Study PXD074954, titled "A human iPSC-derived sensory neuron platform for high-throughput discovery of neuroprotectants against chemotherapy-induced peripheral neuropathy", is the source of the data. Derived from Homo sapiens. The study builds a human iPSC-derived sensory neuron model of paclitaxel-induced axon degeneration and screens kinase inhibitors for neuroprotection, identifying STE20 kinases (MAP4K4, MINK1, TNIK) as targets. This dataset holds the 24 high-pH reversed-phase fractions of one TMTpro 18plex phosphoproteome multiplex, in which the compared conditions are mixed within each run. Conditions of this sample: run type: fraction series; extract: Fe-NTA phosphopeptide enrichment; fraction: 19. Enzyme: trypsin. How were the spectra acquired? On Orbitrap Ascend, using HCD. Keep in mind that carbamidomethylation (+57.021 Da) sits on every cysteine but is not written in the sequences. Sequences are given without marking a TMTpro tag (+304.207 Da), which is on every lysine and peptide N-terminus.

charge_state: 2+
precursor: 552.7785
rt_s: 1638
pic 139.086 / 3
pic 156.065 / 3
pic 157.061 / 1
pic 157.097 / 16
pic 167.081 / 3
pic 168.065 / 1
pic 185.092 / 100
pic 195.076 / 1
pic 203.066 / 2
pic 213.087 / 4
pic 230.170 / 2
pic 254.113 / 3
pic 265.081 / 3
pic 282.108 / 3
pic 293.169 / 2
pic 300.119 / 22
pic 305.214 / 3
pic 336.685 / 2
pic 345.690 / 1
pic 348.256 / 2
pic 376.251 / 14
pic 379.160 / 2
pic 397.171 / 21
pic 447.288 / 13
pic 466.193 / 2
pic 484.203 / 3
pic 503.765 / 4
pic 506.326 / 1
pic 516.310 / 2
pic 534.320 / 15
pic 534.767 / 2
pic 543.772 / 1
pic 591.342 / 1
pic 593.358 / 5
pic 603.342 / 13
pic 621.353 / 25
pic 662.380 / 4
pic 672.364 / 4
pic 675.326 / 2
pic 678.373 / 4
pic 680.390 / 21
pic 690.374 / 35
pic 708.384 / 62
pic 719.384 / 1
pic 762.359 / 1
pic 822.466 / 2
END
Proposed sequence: AASSSPDS(-h2o)P
Certainty: good, 90%
Alternative assignments: -
Elemental formula: C40[13C]7H74N10[15N]2O18
Precursor mass error: +0.4 ppm
Bonds covered: 7 of 8
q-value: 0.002
From protein: Protein FAM133B (FAM133B, Q5BKY9)
Location: 239-247
Peak assignments: y2-H2O+ = 167.081, y2+ = 185.092, int PD = 213.087, y3-H2O+ = 282.108, y3+ = 300.119, intact tag = 305.214, a1+ = 348.256, b1+ = 376.251, y4-H2O+ = 379.160, y4+ = 397.171, b2+ = 447.288, y5-H2O+ = 466.193, y5+ = 484.203, a3+ = 506.326, b3-H2O+ = 516.310, b3+ = 534.320, prec-H2O++ = 543.772, a4+ = 593.358, b4-H2O+ = 603.342, b4+ = 621.353, a5+ = 680.390, b5-H2O+ = 690.374, b5+ = 708.384